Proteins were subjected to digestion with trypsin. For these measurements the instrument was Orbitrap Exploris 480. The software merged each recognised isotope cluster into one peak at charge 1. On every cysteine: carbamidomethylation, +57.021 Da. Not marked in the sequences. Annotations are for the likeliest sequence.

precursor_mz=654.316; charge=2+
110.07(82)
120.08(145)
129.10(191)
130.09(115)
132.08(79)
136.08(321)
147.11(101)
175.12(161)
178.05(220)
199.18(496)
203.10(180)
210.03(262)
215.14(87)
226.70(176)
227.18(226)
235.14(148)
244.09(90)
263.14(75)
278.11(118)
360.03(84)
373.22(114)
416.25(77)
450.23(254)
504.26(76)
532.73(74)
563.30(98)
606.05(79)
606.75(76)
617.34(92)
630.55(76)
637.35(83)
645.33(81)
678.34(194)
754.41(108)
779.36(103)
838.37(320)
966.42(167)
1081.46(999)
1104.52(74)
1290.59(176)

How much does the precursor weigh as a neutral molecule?
1306.617 Da, which is the difference m/z − 1.00728 multiplied by 2.

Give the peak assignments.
{"175.12": "y_1", "199.18": "a_2", "227.18": "b_2", "244.09": "internal-DQ", "450.23": "y_4", "563.30": "y_5", "678.34": "y_6", "838.37": "y_7", "966.42": "y_8", "1081.46": "y_9"}

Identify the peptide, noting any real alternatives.
  LLDQCDLSTSR | 99%

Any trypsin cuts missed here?
No.

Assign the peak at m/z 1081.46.
m/z 1081.46 = y_9; the last 9 residues (DQCDLSTSR), charge 1+.

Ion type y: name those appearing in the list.
y1, y4, y5, y6, y7, y8 and y9.

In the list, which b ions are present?
b2.